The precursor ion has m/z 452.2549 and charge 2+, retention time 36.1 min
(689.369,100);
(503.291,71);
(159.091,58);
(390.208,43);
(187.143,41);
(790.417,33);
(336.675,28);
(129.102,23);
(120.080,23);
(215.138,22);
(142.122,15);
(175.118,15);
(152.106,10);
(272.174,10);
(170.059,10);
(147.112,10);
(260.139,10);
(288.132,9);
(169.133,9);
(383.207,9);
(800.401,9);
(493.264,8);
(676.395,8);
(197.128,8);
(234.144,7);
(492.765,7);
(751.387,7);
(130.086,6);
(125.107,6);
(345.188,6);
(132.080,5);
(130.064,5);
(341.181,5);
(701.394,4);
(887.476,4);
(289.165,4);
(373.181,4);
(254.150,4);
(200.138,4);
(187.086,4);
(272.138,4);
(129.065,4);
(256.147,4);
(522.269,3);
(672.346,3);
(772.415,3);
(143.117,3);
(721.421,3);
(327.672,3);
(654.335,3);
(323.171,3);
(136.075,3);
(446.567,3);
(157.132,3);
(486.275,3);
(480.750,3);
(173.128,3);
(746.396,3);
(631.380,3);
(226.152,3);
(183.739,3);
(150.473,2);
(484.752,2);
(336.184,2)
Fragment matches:
175.118: y1
390.208: y3
503.291: y4
689.369: y5
345.188: y5^2+
790.417: y6
215.138: b2
373.181: y3-NH3
672.346: y5-NH3
336.184: y5-H2O^2+
336.675: y5-NH3^2+
197.128: b2-H2O
383.207: b3-H2O
187.143: a2
260.139: internal TW-CO
288.132: internal TW
159.091: immonium W
Sequence: LTWLTNR
Confidence: 0.99
Other possibilities: none
Modifications: none | Molecular formula: C41H66N12O11 | Calculated monoisotopic mass: 902.4974 Da | Intensity explained: 63% | Cleavages seen: 5 of 6 | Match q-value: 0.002 | Organism: Caenorhabditis elegans | Stretches of unproven order: T5-N6

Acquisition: The biological material was derived from Caenorhabditis elegans. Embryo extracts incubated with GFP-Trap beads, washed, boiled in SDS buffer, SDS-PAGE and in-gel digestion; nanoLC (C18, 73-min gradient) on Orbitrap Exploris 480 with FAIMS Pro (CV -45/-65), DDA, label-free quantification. Conditions of this sample: material: embryos; treatment: heat stress (26 °C); extract: GFP-Trap immunoprecipitation. Proteolysis: trypsin. MS/MS on Orbitrap Exploris 480, fragmentation by HCD.